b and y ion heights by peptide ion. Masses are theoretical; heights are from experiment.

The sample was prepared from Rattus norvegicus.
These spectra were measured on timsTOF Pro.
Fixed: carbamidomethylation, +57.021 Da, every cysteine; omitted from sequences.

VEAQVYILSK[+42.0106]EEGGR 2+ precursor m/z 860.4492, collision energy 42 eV
229.118|28 [b2]
289.162|24 [y3]
300.155|17 [b3]
418.204|18 [y4]
428.214|51 [b4]
527.282|78 [b5]
547.247|36 [y5]
690.346|50 [b6]
717.353|29 [y6]
803.430|11 [b7]
804.385|72 [y7]
916.514|40 [b8]
917.469|100 [y8]
1003.546|27 [b9]
1030.553|38 [y9]
1173.651|19 [b10]
1193.616|27 [y10]
1292.684|23 [y11]
1302.694|6 [b11]
1420.743|13 [y12]
1491.780|16 [y13]

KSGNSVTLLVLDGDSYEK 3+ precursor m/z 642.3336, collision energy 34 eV
276.155|17 [y2]
394.219|67 [b8^2]
450.761|53 [b9^2]
463.709|79 [y8^2]
500.295|45 [b10^2]
513.243|57 [y9^2]
526.251|43 [y4]
569.785|77 [y10^2]
573.299|6 [b6]
641.278|24 [y5]
674.347|57 [b7]
698.299|83 [y6]
726.385|21 [y13^2]
787.431|52 [b8]
813.326|100 [y7]
900.515|49 [b9]
926.410|76 [y8]
999.583|13 [b10]
1025.479|26 [y9]
1138.563|22 [y10]

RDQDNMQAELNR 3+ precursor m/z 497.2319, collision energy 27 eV
400.194|27 [b3]
402.246|20 [y3]
444.685|77 [b7^2]
515.221|46 [b4]
531.289|11 [y4]
601.267|51 [b10^2]
602.326|100 [y5]
629.264|51 [b5]
730.384|60 [y6]
760.304|54 [b6]
888.363|40 [b7]
959.400|16 [b8]

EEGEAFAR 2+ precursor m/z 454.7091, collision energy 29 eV
393.224|31 [y3]
464.262|65 [y4]
593.304|24 [y5]
650.326|100 [y6]
779.368|14 [y7]

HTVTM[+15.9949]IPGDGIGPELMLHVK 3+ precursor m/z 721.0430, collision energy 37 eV
338.182|51 [b3]
484.729|99 [b9^2]
496.324|50 [y4]
512.286|66 [y9^2]
513.240|100 [b10^2]
586.265|48 [b5]
627.365|58 [y5]
699.349|57 [b6]
731.890|27 [y14^2]
740.449|75 [y6]
869.491|39 [y7]
912.473|44 [y17^2]
966.544|61 [y8]
1023.566|37 [y9]
1025.472|26 [b10]
1138.556|26 [b11]
1308.698|19 [y12]